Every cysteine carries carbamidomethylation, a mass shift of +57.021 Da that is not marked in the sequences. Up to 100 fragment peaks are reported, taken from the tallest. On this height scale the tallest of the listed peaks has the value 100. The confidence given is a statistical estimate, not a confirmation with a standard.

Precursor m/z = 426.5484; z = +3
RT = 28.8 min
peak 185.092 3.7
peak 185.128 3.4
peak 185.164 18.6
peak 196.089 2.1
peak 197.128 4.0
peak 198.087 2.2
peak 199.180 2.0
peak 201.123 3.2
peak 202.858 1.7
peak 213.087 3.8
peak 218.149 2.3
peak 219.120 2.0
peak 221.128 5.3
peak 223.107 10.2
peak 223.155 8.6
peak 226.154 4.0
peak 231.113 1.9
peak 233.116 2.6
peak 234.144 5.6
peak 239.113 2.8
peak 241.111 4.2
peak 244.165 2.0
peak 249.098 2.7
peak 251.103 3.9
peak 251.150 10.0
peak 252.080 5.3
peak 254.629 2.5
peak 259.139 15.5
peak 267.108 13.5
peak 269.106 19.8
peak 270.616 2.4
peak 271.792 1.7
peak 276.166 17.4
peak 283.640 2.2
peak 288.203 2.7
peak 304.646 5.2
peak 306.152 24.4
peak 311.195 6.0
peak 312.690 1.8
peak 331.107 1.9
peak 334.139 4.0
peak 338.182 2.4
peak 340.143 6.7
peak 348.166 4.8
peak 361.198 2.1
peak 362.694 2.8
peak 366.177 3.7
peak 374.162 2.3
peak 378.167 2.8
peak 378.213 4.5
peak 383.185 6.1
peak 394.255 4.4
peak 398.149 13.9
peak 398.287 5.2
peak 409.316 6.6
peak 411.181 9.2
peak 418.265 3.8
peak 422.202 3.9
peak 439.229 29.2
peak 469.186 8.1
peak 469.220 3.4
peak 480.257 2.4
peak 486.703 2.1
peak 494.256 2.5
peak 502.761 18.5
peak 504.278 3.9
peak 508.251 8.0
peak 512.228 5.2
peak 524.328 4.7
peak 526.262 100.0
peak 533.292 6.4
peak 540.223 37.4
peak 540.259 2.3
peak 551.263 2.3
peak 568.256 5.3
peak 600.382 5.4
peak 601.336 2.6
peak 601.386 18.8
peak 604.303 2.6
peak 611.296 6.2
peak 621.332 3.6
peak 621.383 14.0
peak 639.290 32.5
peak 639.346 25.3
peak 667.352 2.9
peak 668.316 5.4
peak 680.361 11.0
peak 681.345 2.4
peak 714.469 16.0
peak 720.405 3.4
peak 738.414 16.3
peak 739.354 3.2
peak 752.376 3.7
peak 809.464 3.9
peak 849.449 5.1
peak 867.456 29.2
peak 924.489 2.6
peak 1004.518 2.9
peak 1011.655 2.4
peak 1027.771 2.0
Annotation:
y(2) +TR 276.166
y(3) +Y 439.229
y(4) +S 526.262
y(5) +L 639.346
y(6) +V 738.414
y(7) +E 867.456
y(8) +H 1004.518
y(8)++ 502.761
b(4) 411.181
b(5) +E 540.223
b(5)++ 270.616
b(6) +V 639.290
b(7) +L 752.376
y(2)-NH3 259.139
y(3)-NH3 422.202
y(4)-H2O 508.251
y(4)-H2O++ 254.629
y(5)-H2O 621.332
y(6)-H2O 720.405
y(6)-NH3++ 361.198
y(7)-H2O 849.449
a(4) 383.185
a(5) 512.228
a(6) 611.296
int. LS 201.123
int. SY-CO 223.107
int. HE-CO 239.113
int. MH-CO 241.111
int. HE-H2O 249.098
int. SY 251.103
int. HE 267.108
int. MH 269.106
int. AMH 340.143
int. HEV-H2O 348.166
int. HEV 366.177
int. MHE 398.149
int. AMHE 469.186
Best candidate: AAMHEVLSYTR
Match confidence: confident
Theoretical neutral mass: 1276.6234 Da | Precursor error: -0.0 ppm | Cleavages seen: 7 of 10 | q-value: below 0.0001 | From protein: tRNA-splicing endonuclease subunit sen54-like protein (CTHT_0005240, G0RY34) | Species: Chaetomium thermophilum | Precursor neutral mass: 1276.623 Da

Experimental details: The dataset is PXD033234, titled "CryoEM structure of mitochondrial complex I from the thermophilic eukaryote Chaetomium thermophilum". The sample analysed here came from Thermochaetoides thermophila. Recorded for this sample: material: purified mitochondrial complex I. Digestion: trypsin. Data were collected with HCD fragmentation on Orbitrap Fusion Lumos.